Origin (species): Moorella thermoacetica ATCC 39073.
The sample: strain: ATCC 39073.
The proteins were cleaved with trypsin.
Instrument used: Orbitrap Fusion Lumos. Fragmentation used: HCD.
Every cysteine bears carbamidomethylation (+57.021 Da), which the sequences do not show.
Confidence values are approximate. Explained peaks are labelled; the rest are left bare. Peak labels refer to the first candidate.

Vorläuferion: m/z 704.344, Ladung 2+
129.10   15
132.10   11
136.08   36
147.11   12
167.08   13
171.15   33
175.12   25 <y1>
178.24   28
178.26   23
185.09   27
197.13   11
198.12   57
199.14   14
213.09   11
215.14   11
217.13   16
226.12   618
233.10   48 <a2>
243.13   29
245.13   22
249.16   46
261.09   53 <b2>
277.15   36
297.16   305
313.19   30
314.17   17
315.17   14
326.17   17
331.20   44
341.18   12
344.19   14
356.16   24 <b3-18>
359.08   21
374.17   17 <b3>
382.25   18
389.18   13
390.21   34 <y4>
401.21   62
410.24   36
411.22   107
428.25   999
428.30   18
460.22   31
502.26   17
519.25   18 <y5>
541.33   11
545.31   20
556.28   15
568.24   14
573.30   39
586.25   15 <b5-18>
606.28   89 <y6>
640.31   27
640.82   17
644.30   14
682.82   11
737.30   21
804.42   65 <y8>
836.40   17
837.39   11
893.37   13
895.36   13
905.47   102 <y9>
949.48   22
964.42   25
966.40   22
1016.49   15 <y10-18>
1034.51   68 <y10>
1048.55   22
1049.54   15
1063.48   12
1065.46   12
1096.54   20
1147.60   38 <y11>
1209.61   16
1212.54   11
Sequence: EMLETVVSEGTGR, probability 0.99
Modified residues: none
Intensity explained: 16%
Bond coverage: 8 of 12
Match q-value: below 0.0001
Order not shown by the fragments: E1-M2, G10-G12